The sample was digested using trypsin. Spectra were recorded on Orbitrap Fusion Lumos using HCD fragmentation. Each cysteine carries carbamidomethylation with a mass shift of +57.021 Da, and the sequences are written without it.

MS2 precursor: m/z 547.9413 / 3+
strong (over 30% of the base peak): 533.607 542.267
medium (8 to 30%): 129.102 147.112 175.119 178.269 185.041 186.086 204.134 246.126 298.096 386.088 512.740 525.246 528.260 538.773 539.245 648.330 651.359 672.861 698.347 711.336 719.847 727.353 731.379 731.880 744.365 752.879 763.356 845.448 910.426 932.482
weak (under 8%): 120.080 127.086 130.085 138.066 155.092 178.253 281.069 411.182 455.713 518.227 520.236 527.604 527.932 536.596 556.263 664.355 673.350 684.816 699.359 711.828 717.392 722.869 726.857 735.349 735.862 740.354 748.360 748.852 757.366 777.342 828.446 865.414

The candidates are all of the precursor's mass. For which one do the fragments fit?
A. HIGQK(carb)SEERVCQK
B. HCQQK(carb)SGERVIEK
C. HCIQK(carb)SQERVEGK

HCIQK(carb)SQERVEGK, listed as C. Match counts for b and y ions: 3 for A, 5 for B and 12 for C.

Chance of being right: 90%
Annotated peaks: 542.267 = p-NH3(3+), 129.102 = y1-H2O, 298.096 = b2, 204.134 = y2, 932.482 = y8, 147.112 = y1, 719.847 = b11(2+), 539.245 = b4, 752.879 = y12(2+), 744.365 = y12-NH3(2+), 672.861 = y11(2+), 845.448 = y7, 711.336 = b11-NH3(2+), 717.392 = y6, 664.355 = y11-NH3(2+), 748.360 = b12(2+), 411.182 = b3, 130.085 = y1-NH3